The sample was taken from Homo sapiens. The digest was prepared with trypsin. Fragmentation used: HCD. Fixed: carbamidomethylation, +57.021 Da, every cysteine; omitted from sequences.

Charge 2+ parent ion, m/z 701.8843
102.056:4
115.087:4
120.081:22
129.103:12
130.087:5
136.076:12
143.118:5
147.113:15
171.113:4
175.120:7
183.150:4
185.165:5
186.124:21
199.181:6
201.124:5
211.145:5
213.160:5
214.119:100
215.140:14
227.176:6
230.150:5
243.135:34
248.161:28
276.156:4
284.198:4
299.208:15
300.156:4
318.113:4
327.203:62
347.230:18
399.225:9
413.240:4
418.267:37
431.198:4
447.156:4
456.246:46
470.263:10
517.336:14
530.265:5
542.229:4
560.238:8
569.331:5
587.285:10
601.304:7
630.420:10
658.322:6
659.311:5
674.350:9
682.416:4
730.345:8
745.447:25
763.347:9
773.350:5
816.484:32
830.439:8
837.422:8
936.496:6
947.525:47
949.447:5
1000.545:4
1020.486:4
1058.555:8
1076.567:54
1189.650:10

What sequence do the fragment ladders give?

The precursor ion (m/z 701.8843, charge 2+) has a neutral mass of 1401.754 Da.

Starting from water plus a proton (19.018), the y series reads from the C-terminus:
y1 147.113: +128.095 = K
y2 248.161: +101.048 = T
y3 347.230: +99.069 = V
y4 418.267: +71.037 = A
y5 517.336: +99.069 = V
y6 630.420: +113.084 = L/I
y7 745.447: +115.027 = D
y8 816.484: +71.037 = A
y9 947.525: +131.041 = M
y10 1076.567: +129.042 = E
y11 1189.650: +113.083 = L/I
From: last y ion; to: whole peptide (MH+); difference: 213.11 = a gap consistent with G + R, or N + V

The b series goes from the N-terminus, and its starting value is a proton (1.007):
b2 214.119: +213.112 = a gap consistent with G + R, or N + V
b3 327.203: +113.084 = L/I
b4 456.246: +129.043 = E
b5 587.285: +131.039 = M
b6 658.322: +71.037 = A
b7 773.350: +115.028 = D

Together the steps give [213.112]LEMADLVAVTK, with each open stretch written as its mass. L is written for L/I.

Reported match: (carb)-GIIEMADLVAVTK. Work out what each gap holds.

213.112 Da is (carb)-GI, whose residues add up to 213.111.
Calculated mass 1401.754 Da; observed 1401.754 Da.

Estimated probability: 99%
Assignments:
- 102.056: imm(E)
- 129.103: y1-H2O
- 130.087: y1-NH3
- 143.118: int(VA-CO)
- 147.113: y1
- 171.113: int(VA)
- 185.165: int(LV-CO)
- 186.124: a2
- 199.181: int(II-CO)
- 201.124: int(VT)
- 213.160: int(LV)
- 214.119: b2
- 215.140: int(IE-CO)
- 227.176: int(II)
- 230.150: y2-H2O
- 243.135: int(IE)
- 248.161: y2
- 284.198: int(LVA)
- 299.208: a3
- 300.156: int(ADL)
- 318.113: int(MAD)
- 327.203: b3
- 347.230: y3
- 399.225: int(ADLV)
- 418.267: y4
- 431.198: int(MADL)
- 447.156: int(EMAD)
- 456.246: b4
- 517.336: y5
- 587.285: b5
- 630.420: y6
- 658.322: b6
- 745.447: y7
- 773.350: b7
- 816.484: y8
- 947.525: y9
- 1058.555: y10-H2O
- 1076.567: y10
- 1189.650: y11